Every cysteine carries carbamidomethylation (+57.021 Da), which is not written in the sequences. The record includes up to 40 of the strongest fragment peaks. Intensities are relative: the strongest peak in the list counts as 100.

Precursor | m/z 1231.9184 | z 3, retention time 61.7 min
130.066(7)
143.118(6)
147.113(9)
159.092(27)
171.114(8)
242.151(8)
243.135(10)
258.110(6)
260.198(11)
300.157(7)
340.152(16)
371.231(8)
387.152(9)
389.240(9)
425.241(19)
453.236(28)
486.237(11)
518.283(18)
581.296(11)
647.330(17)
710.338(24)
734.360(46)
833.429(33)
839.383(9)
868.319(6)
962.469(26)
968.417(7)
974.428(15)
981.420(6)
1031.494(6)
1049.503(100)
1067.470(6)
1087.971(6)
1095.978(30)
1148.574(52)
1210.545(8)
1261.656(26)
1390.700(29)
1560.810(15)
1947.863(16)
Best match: (pyro)-QEVIQEEEEIIHEDNEWGIELVSEVSEEELK - 99%
Modified residues: cyclisation to pyroglutamate on the N-terminus
Molecular formula: C160H245N37O63
Calculated monoisotopic mass: 3692.7105 Da
Mass error: +6.2 ppm
Cleavages seen: 22 of 30
Taxon: Homo sapiens
Neutral mass: 3692.733 Da
Residues the ladder does not order: Q1-V3, E9-I10, I11-E16
Ion assignments: 143.118 internal-GI-CO, 147.113 y1, 159.092 W immonium, 171.114 internal-GI, 242.151 internal-IQ, 243.135 internal-EI, 258.110 internal-QE, 260.198 y2, 300.157 internal-GIE, 340.152 b3, 371.231 y3-H2O, 387.152 internal-QEE, 389.240 y3, 425.241 a4, 453.236 b4, 486.237 internal-EWGI, 518.283 y4, 581.296 b5, 647.330 y5, 710.338 b6, 734.360 y6, 833.429 y7, 839.383 b7, 962.469 y8, 968.417 b8, 974.428 b16++, 1031.494 y9-H2O, 1049.503 y9, 1067.470 b17++, 1095.978 b18++, 1148.574 y10, 1210.545 b10, 1261.656 y11, 1390.700 y12, 1560.810 y14, 1947.863 b16

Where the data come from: The sample was taken from Homo sapiens. Enzyme used for proteolysis: trypsin. Precursor fragmentation: HCD.